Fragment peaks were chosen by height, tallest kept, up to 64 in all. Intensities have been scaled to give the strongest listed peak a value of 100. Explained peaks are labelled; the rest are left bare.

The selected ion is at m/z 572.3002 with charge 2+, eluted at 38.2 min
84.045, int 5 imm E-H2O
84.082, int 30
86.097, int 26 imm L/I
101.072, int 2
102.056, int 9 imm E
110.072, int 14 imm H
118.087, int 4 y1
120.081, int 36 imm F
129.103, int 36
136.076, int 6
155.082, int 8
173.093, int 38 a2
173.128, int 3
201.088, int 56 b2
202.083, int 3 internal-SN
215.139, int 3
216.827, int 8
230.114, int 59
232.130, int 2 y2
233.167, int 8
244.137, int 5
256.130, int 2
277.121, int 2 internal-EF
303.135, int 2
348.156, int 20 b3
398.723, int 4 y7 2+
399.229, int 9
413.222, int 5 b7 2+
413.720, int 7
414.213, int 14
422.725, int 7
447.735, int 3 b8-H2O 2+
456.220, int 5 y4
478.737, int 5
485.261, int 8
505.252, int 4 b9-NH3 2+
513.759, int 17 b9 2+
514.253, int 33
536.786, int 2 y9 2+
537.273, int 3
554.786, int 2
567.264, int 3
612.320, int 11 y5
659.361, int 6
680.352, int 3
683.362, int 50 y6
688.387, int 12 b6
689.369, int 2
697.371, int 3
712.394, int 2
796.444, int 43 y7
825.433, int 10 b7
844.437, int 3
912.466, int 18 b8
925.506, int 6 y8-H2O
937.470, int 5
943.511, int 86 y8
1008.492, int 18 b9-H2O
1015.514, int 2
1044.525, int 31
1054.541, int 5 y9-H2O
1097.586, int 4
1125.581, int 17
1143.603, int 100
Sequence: AEFLARHSNV (confidence 99%)
Modified residues: none
Elemental formula: C50H78N16O15
Calculated monoisotopic mass: 1142.5833 Da
Share of listed intensity explained: 54%
Residues the ladder does not order: none

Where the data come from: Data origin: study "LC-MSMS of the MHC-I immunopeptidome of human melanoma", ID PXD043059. The sample was prepared from Homo sapiens. Sample details: extract: MHC class I immunoprecipitated peptides. Digestion: none; peptides measured without protease treatment. Recorded on orbitrap.